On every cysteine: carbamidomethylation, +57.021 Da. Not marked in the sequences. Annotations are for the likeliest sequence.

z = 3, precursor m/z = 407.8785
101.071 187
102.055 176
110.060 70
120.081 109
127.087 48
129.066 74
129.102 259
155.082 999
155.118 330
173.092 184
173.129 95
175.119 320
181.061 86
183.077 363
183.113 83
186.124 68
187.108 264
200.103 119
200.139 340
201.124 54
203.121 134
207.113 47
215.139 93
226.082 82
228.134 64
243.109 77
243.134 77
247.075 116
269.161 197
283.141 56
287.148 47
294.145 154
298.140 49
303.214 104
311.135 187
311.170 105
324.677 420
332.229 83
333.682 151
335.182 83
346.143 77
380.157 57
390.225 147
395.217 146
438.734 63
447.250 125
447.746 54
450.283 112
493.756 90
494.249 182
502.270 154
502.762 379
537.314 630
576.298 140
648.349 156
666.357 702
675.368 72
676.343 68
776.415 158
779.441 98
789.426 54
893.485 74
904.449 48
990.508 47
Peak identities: immonium Q = 101.071; a1 = 102.055; immonium F = 120.081; a2 = 173.092; y1 = 175.119; b2-H2O = 183.077; int(AQ) = 200.103; int(NI-CO) = 200.139; int(IE-CO) = 215.139; int(NI) = 228.134; int(QN) = 243.109; int(IE) = 243.134; y4++ = 269.161; y2 = 303.214; b3-H2O = 311.135; y5-H2O++ = 324.677; y5++ = 333.682; y6++ = 390.225; y7-NH3++ = 438.734; y7++ = 447.250; y3 = 450.283; y8-H2O++ = 502.270; y8-NH3++ = 502.762; y4 = 537.314; y5-H2O = 648.349; y5 = 666.357; y6 = 779.441; y7 = 893.485
First choice: EAQNIESFKR (confidence 99%)
Molecular formula: C52H84N16O18; Precursor mass error: -1.0 ppm; Share of listed intensity explained: 56%; Bond coverage: 7 of 9; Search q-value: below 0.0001

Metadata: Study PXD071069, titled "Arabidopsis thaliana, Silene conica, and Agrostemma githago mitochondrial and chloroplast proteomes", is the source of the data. Conditions of this sample: organism: Arabidopsis thaliana; strain: Col-0; material: purified chloroplasts from rosette leaves; time: about 9 weeks after sowing; medium: potting mix, short day (10 h light); extract: PreOmics iST lysis, S-trap tryptic digest. Protease used: trypsin. Spectra were recorded on Q Exactive HF using HCD fragmentation.